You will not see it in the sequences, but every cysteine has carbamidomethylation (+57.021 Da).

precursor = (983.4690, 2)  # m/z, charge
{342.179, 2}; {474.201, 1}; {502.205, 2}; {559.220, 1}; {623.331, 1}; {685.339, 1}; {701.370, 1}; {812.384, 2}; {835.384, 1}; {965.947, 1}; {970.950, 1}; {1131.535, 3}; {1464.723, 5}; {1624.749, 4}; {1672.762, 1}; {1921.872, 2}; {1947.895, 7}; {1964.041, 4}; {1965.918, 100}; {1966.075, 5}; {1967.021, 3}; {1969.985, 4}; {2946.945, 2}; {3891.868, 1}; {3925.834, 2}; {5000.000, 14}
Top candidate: NNICPHVFTMEFSEIK
ID confidence: good, 90%
PTMs: only the fixed ones
Elemental formula: C87H132N22O26S2
Intensity explained: 69%
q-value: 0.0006
Precursor neutral mass: 1964.923 Da
Residues the ladder does not order: N1-I3, P5-V7, F8-E11, F12-K16
Fragment matches: 623.33 y5, 1131.54 y9, 1464.72 y12, 1624.75 y13, 342.18 b3, 502.21 b4, 835.38 b7, 1965.92 p

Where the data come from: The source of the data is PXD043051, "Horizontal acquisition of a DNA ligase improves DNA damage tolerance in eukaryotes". organism=Adineta vaga. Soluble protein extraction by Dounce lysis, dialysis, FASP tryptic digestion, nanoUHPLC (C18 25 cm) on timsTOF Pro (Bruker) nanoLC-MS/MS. The sample: material: whole animal soluble protein extract. The proteins were cleaved with trypsin. The instrument in this experiment was timsTOF Pro.